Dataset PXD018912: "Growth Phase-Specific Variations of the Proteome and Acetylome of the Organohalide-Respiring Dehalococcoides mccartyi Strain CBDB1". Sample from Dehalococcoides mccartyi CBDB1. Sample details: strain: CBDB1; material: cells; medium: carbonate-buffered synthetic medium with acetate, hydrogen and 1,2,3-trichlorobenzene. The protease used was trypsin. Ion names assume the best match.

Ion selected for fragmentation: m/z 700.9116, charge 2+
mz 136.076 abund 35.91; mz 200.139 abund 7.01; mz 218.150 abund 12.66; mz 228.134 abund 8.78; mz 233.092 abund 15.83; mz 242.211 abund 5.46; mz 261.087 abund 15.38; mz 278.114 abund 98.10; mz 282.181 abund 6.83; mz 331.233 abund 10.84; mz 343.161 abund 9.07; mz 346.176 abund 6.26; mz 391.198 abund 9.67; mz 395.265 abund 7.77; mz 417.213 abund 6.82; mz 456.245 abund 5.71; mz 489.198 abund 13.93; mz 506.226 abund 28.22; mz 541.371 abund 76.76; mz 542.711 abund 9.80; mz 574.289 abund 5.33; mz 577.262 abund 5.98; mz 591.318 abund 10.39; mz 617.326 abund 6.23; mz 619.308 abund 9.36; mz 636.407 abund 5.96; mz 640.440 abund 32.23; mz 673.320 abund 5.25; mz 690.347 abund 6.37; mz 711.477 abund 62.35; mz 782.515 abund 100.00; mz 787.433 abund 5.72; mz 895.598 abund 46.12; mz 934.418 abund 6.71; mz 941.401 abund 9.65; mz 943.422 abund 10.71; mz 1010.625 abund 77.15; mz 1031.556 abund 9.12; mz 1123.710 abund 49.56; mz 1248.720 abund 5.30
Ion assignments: 331.233 y3, 541.371 y5, 640.440 y6, 711.477 y7, 782.515 y8, 895.598 y9, 1010.625 y10, 1123.710 y11, 278.114 b2, 391.198 b3, 506.226 b4, 619.308 b5, 690.347 b6, 261.087 b2-NH3, 489.198 b4-NH3, 673.320 b6-NH3, 591.318 a5, 200.139 NL-CO internal, 228.134 NL internal, 282.181 PIA internal, 343.161 NLD internal, 395.265 PIAL internal, 456.245 NLDL internal, 136.076 imm(Y)
Possible identities:
- YNLDLAAVPIALK: fairly confident
Mods: none
Molecular formula: C66H109N15O18
Monoisotopic mass: 1399.8075 Da
Bond coverage: 8 of 12
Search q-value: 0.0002
Protein's organism: Dehalococcoides mccartyi
Order not fixed by the main ion series: Y1-N2, P9-I10, A11-K13